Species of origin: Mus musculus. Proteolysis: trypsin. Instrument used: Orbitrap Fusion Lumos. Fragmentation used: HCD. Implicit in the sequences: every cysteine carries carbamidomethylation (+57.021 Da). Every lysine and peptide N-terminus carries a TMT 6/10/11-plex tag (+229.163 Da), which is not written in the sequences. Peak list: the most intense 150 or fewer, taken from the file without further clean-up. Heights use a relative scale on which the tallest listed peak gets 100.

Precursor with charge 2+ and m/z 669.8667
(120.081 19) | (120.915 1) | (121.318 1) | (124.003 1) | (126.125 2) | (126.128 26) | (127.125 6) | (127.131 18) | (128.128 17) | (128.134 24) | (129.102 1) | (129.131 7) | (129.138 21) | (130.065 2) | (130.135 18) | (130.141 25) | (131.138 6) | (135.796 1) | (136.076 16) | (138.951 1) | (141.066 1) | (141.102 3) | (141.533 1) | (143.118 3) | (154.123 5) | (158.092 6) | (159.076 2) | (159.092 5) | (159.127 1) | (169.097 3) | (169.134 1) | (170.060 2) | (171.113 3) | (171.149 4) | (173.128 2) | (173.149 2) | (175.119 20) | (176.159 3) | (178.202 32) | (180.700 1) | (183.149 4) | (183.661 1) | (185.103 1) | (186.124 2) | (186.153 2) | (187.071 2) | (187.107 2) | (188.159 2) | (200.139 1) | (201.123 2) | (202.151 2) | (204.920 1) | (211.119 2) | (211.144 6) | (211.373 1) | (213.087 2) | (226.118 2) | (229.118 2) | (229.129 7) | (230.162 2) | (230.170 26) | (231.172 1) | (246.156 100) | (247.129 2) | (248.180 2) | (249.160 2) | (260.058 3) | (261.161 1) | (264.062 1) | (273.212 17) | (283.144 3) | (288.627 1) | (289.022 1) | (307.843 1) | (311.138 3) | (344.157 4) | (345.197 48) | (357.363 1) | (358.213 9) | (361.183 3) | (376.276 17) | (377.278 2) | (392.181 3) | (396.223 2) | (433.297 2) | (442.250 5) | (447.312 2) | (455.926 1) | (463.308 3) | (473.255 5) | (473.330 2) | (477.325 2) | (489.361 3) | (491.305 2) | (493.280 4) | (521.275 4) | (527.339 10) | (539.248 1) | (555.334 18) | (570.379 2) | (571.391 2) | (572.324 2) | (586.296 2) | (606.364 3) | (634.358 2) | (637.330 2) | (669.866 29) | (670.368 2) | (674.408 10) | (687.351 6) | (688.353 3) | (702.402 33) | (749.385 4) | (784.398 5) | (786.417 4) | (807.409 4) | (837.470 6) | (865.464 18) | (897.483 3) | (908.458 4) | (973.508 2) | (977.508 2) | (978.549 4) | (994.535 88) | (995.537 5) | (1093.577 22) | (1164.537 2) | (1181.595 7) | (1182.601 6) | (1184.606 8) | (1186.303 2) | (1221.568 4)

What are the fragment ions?
175.119 = y1, 246.156 = y2, 361.183 = y3, 637.330 = y5, 784.398 = y6, 897.483 = y7, 994.535 = y8, 345.197 = b1, 442.250 = b2, 555.334 = b3, 702.402 = b4, 865.464 = b5, 978.549 = b6, 1093.577 = b7, 158.092 = y1-NH3, 229.129 = y2-NH3, 344.157 = y3-NH3, 977.508 = y8-NH3, 527.339 = a3, 674.408 = a4, 837.470 = a5, 669.866 = prec^2, 159.076 = internal DA-CO, 183.149 = internal PL-CO, 187.071 = internal DA, 201.123 = internal LD-CO, 211.144 = internal PL, 229.118 = internal LD, 261.161 = internal LF, 283.144 = internal FY-CO, 311.138 = internal FY, 358.213 = internal PLF, 392.181 = internal YLD, 521.275 = internal PLFY, 539.248 = internal FYLD, 634.358 = internal PLFYL, 749.385 = internal PLFYLD, 120.081 = Imm-F, 136.076 = Imm-Y, 230.170 = tag ion, 126.125 = reporter, 126.128 = reporter, 127.125 = reporter, 127.131 = reporter, 128.128 = reporter, 128.134 = reporter, 129.131 = reporter, 129.138 = reporter, 130.135 = reporter, 130.141 = reporter, 131.138 = reporter, 231.172 = tag ion iso1, 670.368 = prec^2 iso1, 995.537 = y8 iso1

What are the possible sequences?
DPLFYLDAR
How sure: near certain, 99%
Could also be: none in contention

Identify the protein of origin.
Long-chain fatty acid transport protein 4 (Slc27a4, Q91VE0), residues 613 to 621.

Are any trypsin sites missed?
Missed sites: 0.

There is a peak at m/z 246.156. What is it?
Peak m/z 246.156 -> y2: the last 2 residues (AR), charge 1+.